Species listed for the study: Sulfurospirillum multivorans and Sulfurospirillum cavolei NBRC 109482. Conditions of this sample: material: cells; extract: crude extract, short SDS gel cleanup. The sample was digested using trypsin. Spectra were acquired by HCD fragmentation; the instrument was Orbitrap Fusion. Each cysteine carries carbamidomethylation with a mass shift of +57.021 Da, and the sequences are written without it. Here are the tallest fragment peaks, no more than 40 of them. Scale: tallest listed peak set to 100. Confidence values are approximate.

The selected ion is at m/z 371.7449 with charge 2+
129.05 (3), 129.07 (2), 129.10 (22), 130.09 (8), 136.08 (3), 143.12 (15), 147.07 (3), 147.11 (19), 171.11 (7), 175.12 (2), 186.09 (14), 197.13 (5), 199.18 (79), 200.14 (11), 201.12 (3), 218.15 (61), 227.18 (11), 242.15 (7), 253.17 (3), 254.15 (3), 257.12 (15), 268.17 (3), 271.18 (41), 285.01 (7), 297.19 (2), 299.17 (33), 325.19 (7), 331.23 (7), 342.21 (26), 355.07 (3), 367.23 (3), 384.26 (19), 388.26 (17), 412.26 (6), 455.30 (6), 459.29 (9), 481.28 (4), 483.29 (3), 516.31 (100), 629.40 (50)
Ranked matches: {"ILGAGIAK": 0.99}
Monoisotopic mass: 741.4749 Da
Observed mass: 741.475 Da
Order not shown by the fragments: none
Fragment assignments: int. GA at 129.07, y1-H2O at 129.10, y1-NH3 at 130.09, int. LG-CO at 143.12, y1 at 147.11, int. LG at 171.11, int. GAG at 186.09, a2 at 199.18, y2-H2O at 200.14, y2-NH3 at 201.12, y2 at 218.15, b2 at 227.18, int. LGA at 242.15, int. LGAG at 299.17, y3 at 331.23, a5 at 384.26, y4 at 388.26, b5 at 412.26, y5 at 459.29, y6 at 516.31, y7 at 629.40